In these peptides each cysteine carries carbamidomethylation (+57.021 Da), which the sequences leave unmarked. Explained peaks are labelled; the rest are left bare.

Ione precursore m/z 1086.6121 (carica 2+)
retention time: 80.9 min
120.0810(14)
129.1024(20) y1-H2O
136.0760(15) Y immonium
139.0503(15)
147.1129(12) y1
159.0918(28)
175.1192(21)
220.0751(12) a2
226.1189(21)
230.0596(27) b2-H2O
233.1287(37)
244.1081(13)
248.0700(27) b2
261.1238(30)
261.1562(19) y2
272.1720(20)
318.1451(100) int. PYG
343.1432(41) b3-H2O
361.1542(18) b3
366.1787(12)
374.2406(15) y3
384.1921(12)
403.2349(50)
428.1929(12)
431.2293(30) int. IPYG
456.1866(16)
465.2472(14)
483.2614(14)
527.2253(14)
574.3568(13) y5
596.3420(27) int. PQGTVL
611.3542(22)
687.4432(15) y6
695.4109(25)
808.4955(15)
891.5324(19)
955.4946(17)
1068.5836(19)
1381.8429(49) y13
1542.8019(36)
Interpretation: CSIPYGLPQGTVLVLTVLNK
Assignment confidence: fairly high
Other contenders: none
Monoisotopic mass: 2171.2024 Da
Error: +3.3 ppm
Intensity explained: 47%
Backbone bonds with an ion: 8 of 19
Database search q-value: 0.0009
From protein: PASTA domain protein (TDE_1643, Q73M66)
Protein's organism: Treponema denticola
Precursor neutral mass: 2171.210 Da
Stretches of unproven order: C1-S2, P4-L7, P8-V14, T16-V17

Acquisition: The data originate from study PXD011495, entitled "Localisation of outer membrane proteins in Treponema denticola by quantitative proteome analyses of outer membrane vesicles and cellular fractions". The sample is from Treponema denticola ATCC 35405. Sample conditions: strain: ATCC 35405. The proteins were cleaved with trypsin. The measurements used Q Exactive as the mass spectrometer and HCD for fragmentation.